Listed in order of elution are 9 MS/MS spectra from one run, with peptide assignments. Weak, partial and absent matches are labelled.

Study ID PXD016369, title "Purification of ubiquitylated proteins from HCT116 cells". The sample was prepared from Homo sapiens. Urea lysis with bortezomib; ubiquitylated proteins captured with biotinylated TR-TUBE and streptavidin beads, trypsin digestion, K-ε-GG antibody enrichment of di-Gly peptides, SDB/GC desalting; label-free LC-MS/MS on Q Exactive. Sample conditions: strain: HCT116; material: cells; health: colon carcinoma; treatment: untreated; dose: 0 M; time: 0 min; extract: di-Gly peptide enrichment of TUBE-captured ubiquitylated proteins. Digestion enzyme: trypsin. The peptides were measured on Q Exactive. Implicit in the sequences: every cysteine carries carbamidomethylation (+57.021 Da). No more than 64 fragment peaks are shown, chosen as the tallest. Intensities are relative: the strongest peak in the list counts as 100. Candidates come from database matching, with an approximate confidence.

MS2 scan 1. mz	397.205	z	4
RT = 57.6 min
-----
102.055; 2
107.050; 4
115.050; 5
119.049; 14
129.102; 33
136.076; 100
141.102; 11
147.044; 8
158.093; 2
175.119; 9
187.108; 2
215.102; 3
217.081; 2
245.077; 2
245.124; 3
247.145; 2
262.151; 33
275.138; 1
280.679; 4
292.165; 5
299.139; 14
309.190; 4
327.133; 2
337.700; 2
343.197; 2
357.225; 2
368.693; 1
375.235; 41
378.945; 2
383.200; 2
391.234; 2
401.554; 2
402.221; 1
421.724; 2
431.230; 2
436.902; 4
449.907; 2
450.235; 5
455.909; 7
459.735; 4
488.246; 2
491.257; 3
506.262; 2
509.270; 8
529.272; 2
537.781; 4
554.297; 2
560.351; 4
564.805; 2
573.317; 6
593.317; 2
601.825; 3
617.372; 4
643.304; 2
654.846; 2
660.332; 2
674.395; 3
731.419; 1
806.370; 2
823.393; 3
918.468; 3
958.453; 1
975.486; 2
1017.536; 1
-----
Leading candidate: YYK[+114.0429]VDENGKISR
Chance of being right: 99%
Could also be: none close
Modifications: a diglycine remnant of ubiquitin on K3
Chemical formula: C69H108N20O23
Order taken from the database: G8-K9
Fragment matches: 175.119: y1, 262.151: y2, 375.235: y3, 560.351: y5, 280.679: y5++, 674.395: y6, 337.700: y6++, 402.221: y7++, 918.468: y8, 459.735: y8++, 1017.536: y9, 509.270: y9++, 327.133: b2, 158.093: y1-NH3, 245.124: y2-NH3, 357.225: y3-H2O, 299.139: a2, 529.272: precursor+++, 187.108: int. VD-CO, 215.102: int. VD, 217.081: int. DE-CO, 245.077: int. DE, 102.055: Imm-E, 136.076: Imm-Y

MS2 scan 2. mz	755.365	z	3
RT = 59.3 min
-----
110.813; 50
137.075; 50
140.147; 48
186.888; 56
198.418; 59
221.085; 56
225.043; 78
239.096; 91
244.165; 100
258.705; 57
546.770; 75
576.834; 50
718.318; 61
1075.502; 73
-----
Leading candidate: IK[+114.0429]QHLENDPGSNEDTDIPK
Chance of being right: 60%
Could also be: anything else (40%)
Fragment matches: 244.165: y2, 1075.502: y10, 546.770: b8++

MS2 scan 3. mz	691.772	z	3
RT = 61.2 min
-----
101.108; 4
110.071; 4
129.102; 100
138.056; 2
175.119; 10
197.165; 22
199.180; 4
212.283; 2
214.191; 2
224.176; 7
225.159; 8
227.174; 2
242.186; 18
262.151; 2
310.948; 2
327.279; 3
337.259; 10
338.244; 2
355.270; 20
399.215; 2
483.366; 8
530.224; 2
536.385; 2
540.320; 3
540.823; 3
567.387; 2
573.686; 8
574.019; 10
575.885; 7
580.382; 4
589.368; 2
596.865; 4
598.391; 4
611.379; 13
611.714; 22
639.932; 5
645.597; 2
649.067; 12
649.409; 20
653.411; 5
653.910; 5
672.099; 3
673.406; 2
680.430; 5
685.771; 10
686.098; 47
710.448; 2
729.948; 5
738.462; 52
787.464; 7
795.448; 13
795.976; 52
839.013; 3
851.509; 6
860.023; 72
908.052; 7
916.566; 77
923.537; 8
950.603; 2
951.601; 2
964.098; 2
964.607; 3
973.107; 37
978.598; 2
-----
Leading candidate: KLIKDGLIIRKPVTVHSR
Chance of being right: 99%
Could also be: none close
Modifications: none
Chemical formula: C94H169N29O23
Order taken from the database: G6-L7, P12-H16
Fragment matches: 175.119: y1, 262.151: y2, 795.448: y7, 923.537: y8, 540.320: y9++, 596.865: y10++, 653.411: y11++, 738.462: y13++, 795.976: y14++, 860.023: y15++, 573.686: y15+++, 916.566: y16++, 611.379: y16+++, 973.107: y17++, 242.186: b2, 355.270: b3, 483.366: b4, 598.391: b5, 575.885: b10++, 639.932: b11++, 729.948: y13-NH3++, 787.464: y14-NH3++, 851.509: y15-NH3++, 908.052: y16-NH3++, 964.098: y17-H2O++, 224.176: b2-H2O, 225.159: b2-NH3, 337.259: b3-H2O, 338.244: b3-NH3, 580.382: b5-H2O, 101.108: a1, 214.191: a2, 327.279: a3, 685.771: precursor-H2O+++, 686.098: precursor-NH3+++, 199.180: int. LI-CO, 227.174: int. LI, 110.071: Imm-H, 540.823: y9++ iso1, 574.019: y15+++ iso1, 611.714: y16+++ iso1, 653.910: y11++ iso1, 964.607: y17-H2O++ iso1

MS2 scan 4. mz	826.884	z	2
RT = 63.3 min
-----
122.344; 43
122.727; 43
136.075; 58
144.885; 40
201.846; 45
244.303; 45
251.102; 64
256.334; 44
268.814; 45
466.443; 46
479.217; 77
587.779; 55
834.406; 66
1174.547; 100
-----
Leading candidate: YSLDPENPTK[+114.0429]SCK
Chance of being right: 85%
Could also be: YSLDPENPTKSCK[+114.0429] (5%)
Modifications: a diglycine remnant of ubiquitin on K10
Chemical formula: C69H109N19O26S
Order taken from the database: Y1-S2, L3-D4, P5-N7, P8-K13
Fragment matches (best match): 834.406: y6, 1174.547: y9, 587.779: y9++, 251.102: b2, 479.217: b4, 136.075: Imm-Y

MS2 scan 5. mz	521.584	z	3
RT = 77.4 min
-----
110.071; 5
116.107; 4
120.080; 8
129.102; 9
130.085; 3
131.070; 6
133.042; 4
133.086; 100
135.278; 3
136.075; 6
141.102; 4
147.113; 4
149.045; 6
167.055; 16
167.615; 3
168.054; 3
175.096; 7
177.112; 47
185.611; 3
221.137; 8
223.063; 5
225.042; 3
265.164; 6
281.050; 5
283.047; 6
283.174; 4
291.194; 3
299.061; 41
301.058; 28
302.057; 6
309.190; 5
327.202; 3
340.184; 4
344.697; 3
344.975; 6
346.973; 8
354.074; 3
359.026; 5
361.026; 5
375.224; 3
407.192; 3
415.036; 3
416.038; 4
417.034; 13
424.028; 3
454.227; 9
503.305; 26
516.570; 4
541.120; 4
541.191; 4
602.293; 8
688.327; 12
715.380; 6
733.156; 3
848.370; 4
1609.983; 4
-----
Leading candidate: MK[+114.0429]VELCSFSGYK
Chance of being right: 90%
Could also be: none close
Modifications: a diglycine remnant of ubiquitin on K2
Chemical formula: C68H107N17O21S2
Order taken from the database: M1-E4, S7-F8, S9-Y11
Fragment matches: 147.113: y1, 454.227: y4, 688.327: y6, 848.370: y7, 602.293: b4, 715.380: b5, 129.102: y1-H2O, 130.085: y1-NH3, 120.080: Imm-F, 133.042: Imm-C(cam), 136.075: Imm-Y

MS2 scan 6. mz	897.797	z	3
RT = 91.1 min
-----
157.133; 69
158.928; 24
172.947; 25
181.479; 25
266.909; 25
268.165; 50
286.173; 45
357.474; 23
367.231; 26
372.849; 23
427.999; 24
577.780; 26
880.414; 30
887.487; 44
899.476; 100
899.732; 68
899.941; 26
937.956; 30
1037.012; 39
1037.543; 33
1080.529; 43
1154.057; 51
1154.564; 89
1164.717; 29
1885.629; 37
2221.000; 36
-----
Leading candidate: AITVFSPDGHLFQVEYAQEAVKK[+114.0429]
Chance of being right: 45%
Could also be: AITVFSPDGHLFQVEYAQEAVK[+114.0429]K (10%); anything else (45%)
Fragment matches (best match): 887.487: y7, 1037.012: y17++, 1080.529: y18++, 1154.057: y19++, 286.173: b3, 268.165: b3-H2O, 367.231: b4-H2O, 157.133: a2, 1154.564: y19++ iso1

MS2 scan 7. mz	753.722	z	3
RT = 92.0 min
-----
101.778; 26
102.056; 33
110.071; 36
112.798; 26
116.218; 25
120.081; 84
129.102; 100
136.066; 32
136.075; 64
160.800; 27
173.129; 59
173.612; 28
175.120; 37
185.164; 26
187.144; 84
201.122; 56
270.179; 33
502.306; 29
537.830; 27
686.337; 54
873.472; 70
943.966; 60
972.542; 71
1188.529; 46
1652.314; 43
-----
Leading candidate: KVEEAEPEEFVVEK[+114.0429]VLDR
Chance of being right: 90%
Could also be: none close
Modifications: a diglycine remnant of ubiquitin on K14
Chemical formula: C99H159N25O35
Order taken from the database: K1-E6, P7-F10, E13-K14, V15-D17
Fragment matches: 175.120: y1, 502.306: y4, 873.472: y6, 972.542: y7, 686.337: b6, 1188.529: b10, 102.056: Imm-E, 120.081: Imm-F

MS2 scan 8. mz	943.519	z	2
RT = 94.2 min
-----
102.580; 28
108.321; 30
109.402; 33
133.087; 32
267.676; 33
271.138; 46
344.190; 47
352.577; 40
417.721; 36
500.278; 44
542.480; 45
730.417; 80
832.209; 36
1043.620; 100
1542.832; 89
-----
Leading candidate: TK[+114.0429]GVDEVTIVNILTNR
Chance of being right: 90%
Could also be: none close
Modifications: a diglycine remnant of ubiquitin on K2
Chemical formula: C80H140N24O28
Order taken from the database: T1-K2, G3-V4, D5-V7, T8-V10, N11-R16
Fragment matches: 730.417: y6, 1043.620: y9, 1542.832: y14, 344.190: b2, 500.278: b4

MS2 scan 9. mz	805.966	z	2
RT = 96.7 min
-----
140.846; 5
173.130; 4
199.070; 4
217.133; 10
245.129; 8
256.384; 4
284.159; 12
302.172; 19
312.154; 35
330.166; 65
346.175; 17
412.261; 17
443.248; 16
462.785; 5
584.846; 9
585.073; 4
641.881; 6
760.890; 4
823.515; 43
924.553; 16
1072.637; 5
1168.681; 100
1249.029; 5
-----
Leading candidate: [+42.0106]-SSILPFTPPIVK[+114.0429]R
Chance of being right: 90%
Could also be: none close
Modifications: acetylation on the N-terminus and a diglycine remnant of ubiquitin on K12
Chemical formula: C75H123N19O20
Order taken from the database: S1-I3, P5-F6, P8-R13
Fragment matches: 823.515: y6, 412.261: y6++, 924.553: y7, 462.785: y7++, 1168.681: y9, 584.846: y9++, 330.166: b3, 443.248: b4, 199.070: b2-H2O, 312.154: b3-H2O, 302.172: a3, 217.133: int. PF-CO, 245.129: int. PF, 346.175: int. PFT